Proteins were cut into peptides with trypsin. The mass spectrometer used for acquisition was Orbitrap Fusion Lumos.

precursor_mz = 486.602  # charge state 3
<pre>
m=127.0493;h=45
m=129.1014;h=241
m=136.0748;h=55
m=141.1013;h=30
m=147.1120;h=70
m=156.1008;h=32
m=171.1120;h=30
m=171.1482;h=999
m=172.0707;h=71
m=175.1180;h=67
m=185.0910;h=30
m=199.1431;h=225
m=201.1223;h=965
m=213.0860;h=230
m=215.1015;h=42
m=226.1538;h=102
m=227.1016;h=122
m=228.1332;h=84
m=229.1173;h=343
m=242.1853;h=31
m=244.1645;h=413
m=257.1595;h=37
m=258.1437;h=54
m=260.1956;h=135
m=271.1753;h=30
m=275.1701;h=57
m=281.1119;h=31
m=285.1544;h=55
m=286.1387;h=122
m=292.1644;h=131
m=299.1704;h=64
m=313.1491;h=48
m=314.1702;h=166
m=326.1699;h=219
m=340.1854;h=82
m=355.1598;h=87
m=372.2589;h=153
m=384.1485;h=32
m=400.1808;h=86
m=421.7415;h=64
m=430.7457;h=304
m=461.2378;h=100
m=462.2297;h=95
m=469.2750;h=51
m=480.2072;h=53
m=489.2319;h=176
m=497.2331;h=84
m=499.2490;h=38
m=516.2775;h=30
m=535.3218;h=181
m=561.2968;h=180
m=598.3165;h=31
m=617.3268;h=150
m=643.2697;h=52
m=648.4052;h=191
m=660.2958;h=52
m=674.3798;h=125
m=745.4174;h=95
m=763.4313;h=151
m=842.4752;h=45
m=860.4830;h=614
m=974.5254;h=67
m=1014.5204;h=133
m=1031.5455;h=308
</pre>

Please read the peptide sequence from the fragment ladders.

Given a precursor m/z of 486.602 and a charge of 3+, the neutral mass equals 1456.784 Da.

Stepping through the y ions from the C-terminus, beginning from water plus a proton (19.018):
y1 147.1120: +128.0942 = K
y2 244.1645: +97.0525 = P
y3 372.2589: +128.0944 = K
y4 535.3218: +163.0629 = Y
y5 648.4052: +113.0834 = L/I
y6 763.4313: +115.0261 = D
y7 860.4830: +97.0517 = P
y8 974.5254: +114.0424 = N
y9 1031.5455: +57.0201 = G
End of the y ladder to MH+: 426.25 = residues left unassigned

b ions in order from the N-terminus, measured from a proton (1.007):
b2 199.1431: +198.1358 = perhaps V + V
b3 314.1702: +115.0271 = D
b? 598.3165: +284.1463 = tentatively F + H, or Q + R, order unknown

Joining the ladders at b 314.1702 and y 1031.5455: 113.08 = L/I

Result: [gap 198.1358]DLGNPDLYKPK, incomplete where a mass is shown. L = Leu or Ile.

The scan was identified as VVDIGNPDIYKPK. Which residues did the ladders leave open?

198.1358 Da is VV, whose residues add up to 198.137.
Whole peptide: calculated 1456.793 Da, measured 1456.784.

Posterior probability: 0.99
Matched peaks:
129.1014,y1-H2O
136.0748,immonium Y
147.1120,y1
171.1120,internal-IG
171.1482,a2
172.0707,internal-GN
185.0910,internal-PD-CO
199.1431,b2
201.1223,internal-DI-CO
213.0860,internal-PD
215.1015,internal-VD
226.1538,y2-H2O
229.1173,internal-DI
244.1645,y2
285.1544,internal-IGN
286.1387,internal-DIG
292.1644,internal-YK
314.1702,b3
326.1699,internal-PDI
372.2589,y3
384.1485,internal-GNPD
400.1808,internal-DIGN
421.7415,y7-H2O^2
430.7457,y7^2
489.2319,internal-PDIY
516.2775,y9^2
535.3218,y4
598.3165,b6
617.3268,internal-PDIYK
648.4052,y5
745.4174,y6-H2O
763.4313,y6
842.4752,y7-H2O
860.4830,y7
974.5254,y8
1014.5204,y9-NH3
1031.5455,y9